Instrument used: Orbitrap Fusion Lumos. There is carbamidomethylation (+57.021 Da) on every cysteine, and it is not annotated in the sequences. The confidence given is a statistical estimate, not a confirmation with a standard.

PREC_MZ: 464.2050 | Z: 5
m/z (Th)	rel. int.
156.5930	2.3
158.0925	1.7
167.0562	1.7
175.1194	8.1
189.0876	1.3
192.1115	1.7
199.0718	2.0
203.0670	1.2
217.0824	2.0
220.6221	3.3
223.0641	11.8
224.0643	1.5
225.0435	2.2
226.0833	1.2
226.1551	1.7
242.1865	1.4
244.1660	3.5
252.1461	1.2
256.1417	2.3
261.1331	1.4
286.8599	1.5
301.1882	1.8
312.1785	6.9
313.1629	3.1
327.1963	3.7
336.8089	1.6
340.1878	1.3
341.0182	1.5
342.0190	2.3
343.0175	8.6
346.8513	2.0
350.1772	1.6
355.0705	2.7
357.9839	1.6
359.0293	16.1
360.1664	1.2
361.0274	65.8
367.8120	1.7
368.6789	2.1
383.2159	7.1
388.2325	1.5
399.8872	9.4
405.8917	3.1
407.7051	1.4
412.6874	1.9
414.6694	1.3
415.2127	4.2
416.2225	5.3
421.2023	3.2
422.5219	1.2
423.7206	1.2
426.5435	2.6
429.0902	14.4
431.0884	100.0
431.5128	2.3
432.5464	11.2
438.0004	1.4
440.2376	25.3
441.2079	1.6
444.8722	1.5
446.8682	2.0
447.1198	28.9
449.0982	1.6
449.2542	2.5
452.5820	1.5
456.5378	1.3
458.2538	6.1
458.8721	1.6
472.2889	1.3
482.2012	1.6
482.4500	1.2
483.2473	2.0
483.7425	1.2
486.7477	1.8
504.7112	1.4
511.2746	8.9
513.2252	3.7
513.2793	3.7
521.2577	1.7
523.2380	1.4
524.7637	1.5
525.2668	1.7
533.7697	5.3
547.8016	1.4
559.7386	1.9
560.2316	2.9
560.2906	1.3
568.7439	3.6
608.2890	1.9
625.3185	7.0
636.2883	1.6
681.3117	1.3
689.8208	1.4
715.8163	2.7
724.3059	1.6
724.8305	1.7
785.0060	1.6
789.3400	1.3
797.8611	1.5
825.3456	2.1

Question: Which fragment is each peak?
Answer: 175.1194 is y1 +R; 312.1785 is y2 +H; 156.5930 is y2^2; 383.2159 is y3 +A; 192.1115 is y3^2; 440.2376 is y4 +G; 220.6221 is y4^2; 511.2746 is y5 +A; 256.1417 is y5^2; 625.3185 is y6 +N; 313.1629 is y6^2; 421.2023 is y8^2 +SE; 242.1865 is b2 +LK; 483.2473 is b9^2; 533.7697 is b10^2 +T; 158.0925 is y1-NH3; 608.2890 is y6-NH3; 368.6789 is y7-H2O^2; 412.6874 is y8-NH3^2; 513.2252 is y10-H3PO4^2; 524.7637 is b10-H2O^2; 689.8208 is b13-H3PO4^2; 797.8611 is b15-H3PO4^2; 483.7425 is b9^2 13C; 525.2668 is b10-H2O^2 13C

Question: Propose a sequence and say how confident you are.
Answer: LKGNKHDDGTQS(ph)DSENAGAHR
Conf.: 0.85
Competing matches: LKGNKHDDGTQSDS(ph)ENAGAHR [0.05]; LKGNKHDDGT(ph)QSDSENAGAHR [0.05]
The doubt is over which residue is modified.

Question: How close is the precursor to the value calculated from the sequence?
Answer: With a calculated m/z of 464.2049, the error comes to +0.3 ppm.